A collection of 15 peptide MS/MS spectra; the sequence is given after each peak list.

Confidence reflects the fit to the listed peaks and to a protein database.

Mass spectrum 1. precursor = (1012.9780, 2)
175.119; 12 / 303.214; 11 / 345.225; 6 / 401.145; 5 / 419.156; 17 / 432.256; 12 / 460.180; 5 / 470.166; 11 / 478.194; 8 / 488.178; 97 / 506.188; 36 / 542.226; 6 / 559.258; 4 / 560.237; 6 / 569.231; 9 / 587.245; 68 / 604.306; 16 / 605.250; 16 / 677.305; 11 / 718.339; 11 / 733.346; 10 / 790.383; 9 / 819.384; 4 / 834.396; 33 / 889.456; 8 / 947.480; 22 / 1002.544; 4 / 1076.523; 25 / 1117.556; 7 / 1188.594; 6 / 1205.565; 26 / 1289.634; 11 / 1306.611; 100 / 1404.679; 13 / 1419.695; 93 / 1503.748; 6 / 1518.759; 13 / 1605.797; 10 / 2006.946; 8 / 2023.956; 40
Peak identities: 175.119 = y1; 345.225 = y3; 677.305 = y6; 790.383 = y7; 889.456 = y8; 1002.544 = y9; 1117.556 = y10; 1188.594 = y11; 1404.679 = y13; 1503.748 = y14
Suggested sequence: FTDGTVDTADIVIGC(+57.02)DGIR (prob. 90%)
PTMs: carbamidomethylation on C15
Calculated monoisotopic mass: 2023.9521 Da
Protein's organism: Sordaria macrospora
Order not shown by the fragments: F1-T5, D7-T8, G14-D16, G17-I18

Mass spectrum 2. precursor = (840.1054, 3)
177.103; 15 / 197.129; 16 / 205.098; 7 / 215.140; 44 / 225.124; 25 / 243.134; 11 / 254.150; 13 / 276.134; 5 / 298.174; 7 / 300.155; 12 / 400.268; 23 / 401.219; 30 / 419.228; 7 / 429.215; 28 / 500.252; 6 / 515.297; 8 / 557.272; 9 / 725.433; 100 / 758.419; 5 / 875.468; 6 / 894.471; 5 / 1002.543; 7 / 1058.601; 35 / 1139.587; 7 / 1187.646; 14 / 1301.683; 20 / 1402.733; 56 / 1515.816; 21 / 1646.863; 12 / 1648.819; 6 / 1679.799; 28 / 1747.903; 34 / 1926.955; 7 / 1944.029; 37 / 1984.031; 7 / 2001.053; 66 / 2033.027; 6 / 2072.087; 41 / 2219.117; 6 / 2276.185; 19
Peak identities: 177.103 = int GF-28; 197.129 = int PV; 205.098 = int GF; 215.140 = a2; 225.124 = b2-18; 243.134 = b2; 254.150 = int GPV; 276.134 = int GFA; 300.155 = b3; 400.268 = y3; 429.215 = b4-18; 500.252 = b5-18; 515.297 = y4; 557.272 = b6-18; 725.433 = y6; 758.419 = y13(2+); 1058.601 = y9; 1187.646 = y10; 1301.683 = y11; 1402.733 = y12; 1515.816 = y13; 1646.863 = y14; 1747.903 = y15; 1944.029 = y17; 1984.031 = y18-17; 2001.053 = y18; 2072.087 = y19; 2276.185 = y21
Suggested sequence: ELGFAGPVTMITNEGYLPIDRPK (prob. 99%)
PTMs: none
Calculated monoisotopic mass: 2517.2937 Da
Protein's organism: Sordaria macrospora
Order not shown by the fragments: E1-L2, P7-V8, G15-L17, P18-I19, R21-K23

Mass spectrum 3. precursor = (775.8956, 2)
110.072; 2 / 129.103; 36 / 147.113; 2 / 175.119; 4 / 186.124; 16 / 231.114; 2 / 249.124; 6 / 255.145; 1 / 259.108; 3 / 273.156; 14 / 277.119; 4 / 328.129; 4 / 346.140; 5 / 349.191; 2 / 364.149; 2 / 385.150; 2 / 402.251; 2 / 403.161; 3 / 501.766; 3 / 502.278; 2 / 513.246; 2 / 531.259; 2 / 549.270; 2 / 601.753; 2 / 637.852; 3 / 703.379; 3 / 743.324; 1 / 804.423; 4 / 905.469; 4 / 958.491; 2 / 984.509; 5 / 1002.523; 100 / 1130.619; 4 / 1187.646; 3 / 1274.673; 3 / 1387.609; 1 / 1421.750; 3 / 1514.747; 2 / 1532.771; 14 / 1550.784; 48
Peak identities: 175.119 = y1; 186.124 = int GK; 249.124 = a2; 255.145 = int SGK-18; 259.108 = b2-18; 273.156 = int SGK; 277.119 = b2; 346.140 = b3-18; 364.149 = b3; 402.251 = y3; 403.161 = b4-18; 501.766 = y9(2+); 531.259 = b5-18; 549.270 = b5; 703.379 = y6; 804.423 = y7; 905.469 = y8; 984.509 = y9-18; 1002.523 = y9; 1130.619 = y10; 1187.646 = y11; 1274.673 = y12; 1421.750 = y13; 1550.784 = precursor
Suggested sequence: EFSGKPTTTAEQVR (prob. 99%)
PTMs: none
Calculated monoisotopic mass: 1549.7736 Da
Protein's organism: Sordaria macrospora
Order not shown by the fragments: T9-E11, Q12-V13

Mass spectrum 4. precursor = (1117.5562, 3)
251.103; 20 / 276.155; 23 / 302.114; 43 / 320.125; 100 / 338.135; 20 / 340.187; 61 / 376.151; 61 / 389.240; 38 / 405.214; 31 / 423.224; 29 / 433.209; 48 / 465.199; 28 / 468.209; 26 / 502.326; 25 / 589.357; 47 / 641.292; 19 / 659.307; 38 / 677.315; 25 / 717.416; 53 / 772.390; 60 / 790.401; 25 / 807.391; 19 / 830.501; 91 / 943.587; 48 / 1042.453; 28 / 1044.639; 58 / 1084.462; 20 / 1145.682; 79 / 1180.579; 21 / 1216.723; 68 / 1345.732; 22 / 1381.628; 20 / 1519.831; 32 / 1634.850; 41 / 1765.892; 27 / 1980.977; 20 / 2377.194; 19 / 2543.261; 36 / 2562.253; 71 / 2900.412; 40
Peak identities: 251.103 = b2; 276.155 = y2; 320.125 = b3-18; 338.135 = b3; 340.187 = int IPE; 389.240 = y3; 433.209 = b4-18; 468.209 = int PSPAD; 502.326 = y4; 589.357 = y5; 659.307 = b6-18; 677.315 = b6; 717.416 = y6; 772.390 = b7-18; 790.401 = b7; 830.501 = y7; 943.587 = y8; 1044.639 = y9; 1145.682 = y10; 1180.579 = y22-17(2+); 1216.723 = y11; 1519.831 = y14; 1634.850 = y15; 1765.892 = y16; 1980.977 = y18; 2377.194 = y22; 2543.261 = y24-18
Suggested sequence: YSSIPEIPSPADLSQMDSSEATTLLQSLLEK (prob. 99%)
PTMs: none
Calculated monoisotopic mass: 3349.6487 Da
Protein's organism: Sordaria macrospora
Order not shown by the fragments: Y1-S2, I4-E6, P8-S9, P10-L13, S14-Q15, S18-E20, E30-K31

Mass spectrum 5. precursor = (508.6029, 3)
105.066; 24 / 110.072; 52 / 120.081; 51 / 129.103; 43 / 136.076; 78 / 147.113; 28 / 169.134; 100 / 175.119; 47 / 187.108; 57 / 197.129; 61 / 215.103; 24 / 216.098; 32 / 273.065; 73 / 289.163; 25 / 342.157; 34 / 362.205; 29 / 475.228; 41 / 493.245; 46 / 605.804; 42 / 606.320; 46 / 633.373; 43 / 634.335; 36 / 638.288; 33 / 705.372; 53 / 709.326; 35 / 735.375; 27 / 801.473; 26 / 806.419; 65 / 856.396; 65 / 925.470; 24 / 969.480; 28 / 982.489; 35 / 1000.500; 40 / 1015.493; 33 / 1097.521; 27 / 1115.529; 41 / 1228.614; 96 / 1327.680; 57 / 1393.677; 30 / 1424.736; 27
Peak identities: 110.072 = immonium H; 169.134 = a2; 175.119 = y1; 187.108 = int VS; 197.129 = b2; 605.804 = y11-18(2+); 634.335 = y5; 705.372 = y6; 806.419 = y7; 925.470 = y8-18; 982.489 = y9-18; 1000.500 = y9; 1097.521 = y10-18; 1115.529 = y10; 1228.614 = y11; 1327.680 = y12; 1424.736 = y13
Suggested sequence: VPVLDGHTAC(+57.02)VSLR (prob. 99%)
PTMs: carbamidomethylation on C10
Calculated monoisotopic mass: 1522.7926 Da
Protein's organism: Sordaria macrospora
Order not shown by the fragments: G6-H7, C10-L13

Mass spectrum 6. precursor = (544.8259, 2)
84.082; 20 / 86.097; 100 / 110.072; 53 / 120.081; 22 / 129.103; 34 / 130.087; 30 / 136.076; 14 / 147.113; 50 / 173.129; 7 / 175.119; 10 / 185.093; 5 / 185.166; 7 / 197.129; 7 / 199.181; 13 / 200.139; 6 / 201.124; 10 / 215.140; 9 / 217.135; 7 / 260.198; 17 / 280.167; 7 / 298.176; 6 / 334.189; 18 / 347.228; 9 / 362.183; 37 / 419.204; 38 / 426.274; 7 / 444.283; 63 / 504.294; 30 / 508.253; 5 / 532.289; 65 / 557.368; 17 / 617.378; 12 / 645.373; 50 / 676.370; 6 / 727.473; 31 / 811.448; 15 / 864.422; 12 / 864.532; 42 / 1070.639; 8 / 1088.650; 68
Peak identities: 84.082 = immonium K-17; 86.097 = immonium L/I; 110.072 = immonium H; 129.103 = y1-18; 130.087 = y1-17; 147.113 = y1; 173.129 = int SL-28; 185.093 = int PS; 197.129 = a2; 201.124 = int SL; 260.198 = y2; 280.167 = int IPS-18; 298.176 = int IPS; 334.189 = a3; 347.228 = y3; 362.183 = b3; 419.204 = b4; 426.274 = y4-18; 444.283 = y4; 504.294 = a5; 532.289 = b5; 557.368 = y5; 617.378 = a6; 645.373 = b6; 727.473 = y7; 811.448 = b8-18; 864.532 = y8; 1088.650 = precursor
Suggested sequence: (-17.03)-QLHGIIPSLK (prob. 99%)
PTMs: cyclisation to pyroglutamate on the N-terminus
Calculated monoisotopic mass: 1087.6390 Da
Protein's organism: Sordaria macrospora
Order not shown by the fragments: Q1-L2

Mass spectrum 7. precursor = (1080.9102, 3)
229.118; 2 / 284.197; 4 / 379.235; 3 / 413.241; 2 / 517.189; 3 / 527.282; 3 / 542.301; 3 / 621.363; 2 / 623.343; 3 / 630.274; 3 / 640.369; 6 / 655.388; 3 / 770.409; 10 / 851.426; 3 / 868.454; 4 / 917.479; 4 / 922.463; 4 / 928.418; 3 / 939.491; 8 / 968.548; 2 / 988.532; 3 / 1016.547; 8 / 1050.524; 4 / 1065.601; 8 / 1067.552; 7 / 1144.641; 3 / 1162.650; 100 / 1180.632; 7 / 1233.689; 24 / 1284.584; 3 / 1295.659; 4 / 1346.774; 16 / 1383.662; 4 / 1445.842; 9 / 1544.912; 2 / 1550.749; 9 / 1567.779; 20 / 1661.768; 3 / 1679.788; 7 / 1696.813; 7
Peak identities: 229.118 = int VE; 284.197 = b3; 379.235 = int IAPP; 413.241 = b4; 527.282 = b5; 542.301 = int PPALY; 621.363 = y5; 623.343 = b6-17; 640.369 = b6; 851.426 = b8-17; 868.454 = b8; 922.463 = b9-17; 939.491 = b9; 968.548 = y8; 1050.524 = b10-17; 1065.601 = y9; 1067.552 = b10; 1144.641 = y10-18; 1162.650 = y10; 1180.632 = b11; 1233.689 = y11; 1295.659 = b12; 1346.774 = y12; 1445.842 = y13; 1544.912 = y14; 1550.749 = b15-17; 1567.779 = b15; 1679.788 = b16-17; 1696.813 = b16
Suggested sequence: AIVENLNNAQLDSNAEVVIAPPALYLDFVK (prob. 99%)
PTMs: none
Calculated monoisotopic mass: 3239.7078 Da
Protein's organism: Sordaria macrospora
Order not shown by the fragments: A1-V3, S13-A15, A23-Y25, L26-K30

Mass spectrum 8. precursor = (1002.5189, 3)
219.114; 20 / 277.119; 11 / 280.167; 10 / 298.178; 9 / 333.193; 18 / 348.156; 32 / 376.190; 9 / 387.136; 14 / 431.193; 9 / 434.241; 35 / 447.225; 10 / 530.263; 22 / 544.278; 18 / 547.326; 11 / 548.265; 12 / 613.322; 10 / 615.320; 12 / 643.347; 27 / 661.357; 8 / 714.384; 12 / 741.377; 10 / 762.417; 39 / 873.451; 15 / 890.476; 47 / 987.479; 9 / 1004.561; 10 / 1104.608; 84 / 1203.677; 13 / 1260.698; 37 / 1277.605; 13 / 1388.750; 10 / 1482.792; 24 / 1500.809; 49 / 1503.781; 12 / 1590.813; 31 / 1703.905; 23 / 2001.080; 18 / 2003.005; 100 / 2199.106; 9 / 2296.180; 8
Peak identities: 219.114 = b2; 277.119 = int FE; 280.167 = int PTV-18; 298.178 = int PTV; 333.193 = y2; 348.156 = b3; 376.190 = int FEV; 434.241 = y3; 447.225 = b4; 530.263 = b5-18; 547.326 = y4; 613.322 = int PTVLSD; 643.347 = b6-18; 661.357 = b6; 714.384 = b7-18; 762.417 = y6; 873.451 = y7-17; 890.476 = y7; 987.479 = b10-18; 1104.608 = y9; 1203.677 = y10; 1260.698 = y11; 1388.750 = y12; 1503.781 = y13; 1590.813 = y14; 1703.905 = y15; 2001.080 = y18; 2003.005 = b20
Suggested sequence: AFEVTIASGEPTVLSDQGVTIQSQITWK (prob. 99%)
PTMs: none
Calculated monoisotopic mass: 3004.5393 Da
Protein's organism: Sordaria macrospora
Order not shown by the fragments: A1-F2, T5-I6, A7-E10, P11-V13, S23-Q24, W27-K28

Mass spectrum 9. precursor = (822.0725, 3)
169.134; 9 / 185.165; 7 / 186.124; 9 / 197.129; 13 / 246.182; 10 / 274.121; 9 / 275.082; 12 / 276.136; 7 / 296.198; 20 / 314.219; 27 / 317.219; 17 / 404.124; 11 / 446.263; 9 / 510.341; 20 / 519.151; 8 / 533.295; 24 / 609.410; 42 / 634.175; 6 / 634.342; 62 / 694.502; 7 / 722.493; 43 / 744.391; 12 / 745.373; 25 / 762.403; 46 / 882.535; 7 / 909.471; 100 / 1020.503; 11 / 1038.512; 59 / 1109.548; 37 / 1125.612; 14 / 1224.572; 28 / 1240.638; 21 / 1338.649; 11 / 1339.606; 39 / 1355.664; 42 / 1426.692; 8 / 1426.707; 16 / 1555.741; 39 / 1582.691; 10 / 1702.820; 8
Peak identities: 169.134 = int PV-28; 186.124 = b2; 197.129 = int PV; 246.182 = y2; 274.121 = int IC(+57.02); 275.082 = int C(+57.02)N; 276.136 = int FQ; 296.198 = int PVV; 314.219 = b3; 317.219 = y3; 404.124 = int C(+57.02)NE; 446.263 = y4; 510.341 = b5; 519.151 = int C(+57.02)NED; 533.295 = y5; 609.410 = b6; 634.342 = y6; 694.502 = a7; 722.493 = b7; 744.391 = y7-18; 745.373 = y7-17; 762.403 = y7; 909.471 = y8; 1020.503 = y9-18; 1038.512 = y9; 1109.548 = y10; 1125.612 = b10; 1224.572 = y11; 1240.638 = b11; 1338.649 = b12-17; 1339.606 = y12; 1355.664 = b12; 1426.707 = b13; 1555.741 = b14; 1582.691 = y14; 1702.820 = b15
Suggested sequence: KGKPVVIC(+57.02)NEDDAEFQTSEAVK (prob. 99%)
PTMs: carbamidomethylation on C8
Calculated monoisotopic mass: 2463.1952 Da
Protein's organism: Sordaria macrospora
Order not shown by the fragments: K1-G2, P4-V5, N9-E10, V21-K22

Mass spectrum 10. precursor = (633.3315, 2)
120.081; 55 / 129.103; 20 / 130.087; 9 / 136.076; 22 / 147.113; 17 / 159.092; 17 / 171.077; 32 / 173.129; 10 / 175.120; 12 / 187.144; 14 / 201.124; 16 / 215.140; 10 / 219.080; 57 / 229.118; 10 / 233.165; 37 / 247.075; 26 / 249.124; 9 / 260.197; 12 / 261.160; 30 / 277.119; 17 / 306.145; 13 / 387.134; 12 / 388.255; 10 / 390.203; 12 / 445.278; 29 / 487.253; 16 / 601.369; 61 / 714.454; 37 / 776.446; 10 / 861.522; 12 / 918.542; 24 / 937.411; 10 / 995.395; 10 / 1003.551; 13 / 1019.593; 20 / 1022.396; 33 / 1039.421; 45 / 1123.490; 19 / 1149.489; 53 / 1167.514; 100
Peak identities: 120.081 = immonium F; 129.103 = y1-18; 130.087 = y1-17; 147.113 = y1; 219.080 = a2; 247.075 = b2; 260.197 = y2; 306.145 = int TGF; 387.134 = b4-18; 388.255 = y3; 445.278 = y4; 601.369 = y6; 714.454 = y7; 861.522 = y8; 918.542 = y9; 1019.593 = y10
Suggested sequence: DMTGFIGVGQLK (prob. 99%)
PTMs: none
Calculated monoisotopic mass: 1264.6486 Da
Protein's organism: Sordaria macrospora
Order not shown by the fragments: D1-M2, G7-V8

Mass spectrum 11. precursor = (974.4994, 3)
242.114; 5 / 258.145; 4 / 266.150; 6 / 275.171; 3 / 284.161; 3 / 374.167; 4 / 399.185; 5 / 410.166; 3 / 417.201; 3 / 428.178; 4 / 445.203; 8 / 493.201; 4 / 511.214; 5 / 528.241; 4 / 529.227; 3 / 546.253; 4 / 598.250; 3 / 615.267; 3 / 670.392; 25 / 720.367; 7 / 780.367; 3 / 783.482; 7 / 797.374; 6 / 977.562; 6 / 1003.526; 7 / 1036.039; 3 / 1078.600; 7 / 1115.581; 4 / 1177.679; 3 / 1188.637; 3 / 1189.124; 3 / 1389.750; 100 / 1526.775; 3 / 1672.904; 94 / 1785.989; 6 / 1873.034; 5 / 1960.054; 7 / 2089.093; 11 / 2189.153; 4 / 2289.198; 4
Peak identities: 242.114 = b3-18; 258.145 = y2-17; 266.150 = int PSV-18; 275.171 = y2; 284.161 = int PSV; 374.167 = b4; 399.185 = int SVPD; 417.201 = int STVE; 428.178 = b5-17; 445.203 = b5; 528.241 = b6-18; 529.227 = b6-17; 546.253 = b6; 615.267 = b7-18; 670.392 = y6; 783.482 = y7; 977.562 = y9; 1036.039 = y20-18(2+); 1078.600 = y10; 1177.679 = y11; 1188.637 = y23(2+); 1389.750 = y13; 1672.904 = y16; 1785.989 = y17; 1873.034 = y18; 1960.054 = y19; 2089.093 = y20; 2289.198 = y22
Suggested sequence: STANATSTVESSLPSVPDVTGHLPQAVQK (prob. 99%)
PTMs: none
Calculated monoisotopic mass: 2920.4778 Da
Protein's organism: Sordaria macrospora
Order not shown by the fragments: S1-N4, T8-V9, P14-V16, P17-D18, G21-H22, P24-V27, Q28-K29

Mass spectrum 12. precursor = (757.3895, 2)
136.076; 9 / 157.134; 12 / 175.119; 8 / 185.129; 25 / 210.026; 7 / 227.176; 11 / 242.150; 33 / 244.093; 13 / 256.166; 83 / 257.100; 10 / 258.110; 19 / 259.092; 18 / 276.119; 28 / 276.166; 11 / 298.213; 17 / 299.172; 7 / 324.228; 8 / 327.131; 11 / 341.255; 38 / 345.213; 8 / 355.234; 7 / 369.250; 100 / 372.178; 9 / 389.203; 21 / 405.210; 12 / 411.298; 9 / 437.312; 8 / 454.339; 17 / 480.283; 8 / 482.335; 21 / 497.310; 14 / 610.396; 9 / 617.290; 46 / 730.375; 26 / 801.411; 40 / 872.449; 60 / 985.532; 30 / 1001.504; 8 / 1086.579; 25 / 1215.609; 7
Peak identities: 157.134 = a2; 175.119 = y1; 185.129 = b2; 256.166 = int LAA; 276.166 = y2; 299.172 = b3; 369.250 = int LAAL; 405.210 = y3; 617.290 = y5; 730.375 = y6; 801.411 = y7; 872.449 = y8; 985.532 = y9; 1086.579 = y10
Suggested sequence: ALNETLAALPDETR (prob. 90%)
PTMs: none
Calculated monoisotopic mass: 1512.7784 Da
Protein's organism: Sordaria macrospora
Order not shown by the fragments: A1-L2, P10-D11

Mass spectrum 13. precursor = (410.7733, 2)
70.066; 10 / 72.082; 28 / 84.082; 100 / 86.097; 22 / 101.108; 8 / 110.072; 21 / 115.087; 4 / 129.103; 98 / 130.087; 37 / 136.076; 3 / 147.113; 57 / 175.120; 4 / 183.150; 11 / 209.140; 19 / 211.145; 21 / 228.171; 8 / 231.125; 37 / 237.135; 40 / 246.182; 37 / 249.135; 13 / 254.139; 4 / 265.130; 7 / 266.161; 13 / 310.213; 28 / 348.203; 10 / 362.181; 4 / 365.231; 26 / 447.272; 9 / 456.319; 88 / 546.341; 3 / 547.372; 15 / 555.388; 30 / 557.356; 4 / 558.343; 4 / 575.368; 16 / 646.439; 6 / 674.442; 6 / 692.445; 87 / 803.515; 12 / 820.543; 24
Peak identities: 70.066 = immonium P; 72.082 = immonium V; 84.082 = immonium K-17; 86.097 = immonium L/I; 101.108 = a1; 110.072 = immonium H; 129.103 = y1-18; 130.087 = y1-17; 147.113 = y1; 183.150 = int PI-28; 209.140 = int HV-28; 211.145 = int PI; 228.171 = y2-18; 237.135 = int HV; 246.182 = y2; 249.135 = b2-17; 266.161 = b2; 310.213 = int VPI; 348.203 = b3-17; 365.231 = b3; 447.272 = int HVPI; 456.319 = y4; 547.372 = a5; 555.388 = y5; 557.356 = b5-18; 558.343 = b5-17; 575.368 = b5; 646.439 = a6; 674.442 = b6; 692.445 = y6; 820.543 = precursor
Suggested sequence: KHVPIVK (prob. 99%)
PTMs: none
Calculated monoisotopic mass: 819.5331 Da
Protein's organism: Sordaria macrospora
Order not shown by the fragments: P4-I5

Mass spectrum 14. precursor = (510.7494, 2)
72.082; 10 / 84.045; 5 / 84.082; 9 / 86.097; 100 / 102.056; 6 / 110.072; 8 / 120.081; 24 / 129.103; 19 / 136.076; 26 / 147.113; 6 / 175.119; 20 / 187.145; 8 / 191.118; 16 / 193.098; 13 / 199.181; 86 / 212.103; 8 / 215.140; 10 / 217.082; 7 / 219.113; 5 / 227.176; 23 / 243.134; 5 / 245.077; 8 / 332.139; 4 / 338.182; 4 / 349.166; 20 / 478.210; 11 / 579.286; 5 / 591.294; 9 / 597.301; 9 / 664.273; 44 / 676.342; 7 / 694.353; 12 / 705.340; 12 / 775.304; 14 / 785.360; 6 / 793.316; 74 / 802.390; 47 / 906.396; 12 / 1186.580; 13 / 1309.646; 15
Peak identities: 84.045 = immonium Q-17; 84.082 = immonium K-17; 120.081 = immonium F; 129.103 = y1-18; 147.113 = y1; 191.118 = a2; 219.113 = b2; 591.294 = y5; 705.340 = y6; 785.360 = y7-17; 802.390 = y7
Suggested sequence: FAPNANQMK (prob. 99%)
PTMs: none
Calculated monoisotopic mass: 1019.4859 Da
Protein's organism: Sordaria macrospora
Order not shown by the fragments: F1-A2, A5-M8

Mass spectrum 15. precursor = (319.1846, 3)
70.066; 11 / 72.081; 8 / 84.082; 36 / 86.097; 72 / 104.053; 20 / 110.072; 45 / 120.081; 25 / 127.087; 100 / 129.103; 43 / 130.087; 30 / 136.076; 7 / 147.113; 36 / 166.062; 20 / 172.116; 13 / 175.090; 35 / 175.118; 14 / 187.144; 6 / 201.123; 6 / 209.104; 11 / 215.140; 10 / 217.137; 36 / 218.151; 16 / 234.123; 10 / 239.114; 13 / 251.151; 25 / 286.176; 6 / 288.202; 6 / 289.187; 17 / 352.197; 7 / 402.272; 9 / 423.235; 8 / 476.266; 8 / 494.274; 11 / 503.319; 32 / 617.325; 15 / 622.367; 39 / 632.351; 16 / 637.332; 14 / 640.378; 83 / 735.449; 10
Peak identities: 84.082 = immonium K-17; 86.097 = immonium L/I; 104.053 = immonium M; 110.072 = immonium H; 129.103 = y1-18; 130.087 = y1-17; 147.113 = y1; 175.090 = a2; 187.144 = int TL-28; 201.123 = y2-17; 215.140 = int TL; 218.151 = y2; 239.114 = int HT; 251.151 = int IH; 286.176 = int TLA; 289.187 = y3; 352.197 = int IHT; 402.272 = y4; 423.235 = int HTLA; 503.319 = y5; 622.367 = y6-18; 640.378 = y6; 735.449 = y7-18
Suggested sequence: AMIHTLAAK (prob. 99%)
PTMs: none
Calculated monoisotopic mass: 954.5321 Da
Protein's organism: Sordaria macrospora
Order not shown by the fragments: A1-I3

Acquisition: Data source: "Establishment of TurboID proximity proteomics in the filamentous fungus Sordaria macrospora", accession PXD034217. Taxonomy: Sordaria macrospora. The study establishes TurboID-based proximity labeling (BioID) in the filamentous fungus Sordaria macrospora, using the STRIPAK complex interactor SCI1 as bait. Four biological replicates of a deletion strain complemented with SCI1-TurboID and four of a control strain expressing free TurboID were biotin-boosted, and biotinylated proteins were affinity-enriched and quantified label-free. Proteolysis was carried out with trypsin. The data come from Q Exactive HF. Peaks come from MaxQuant's processed lists, in which most multiply charged fragments are given as 1+.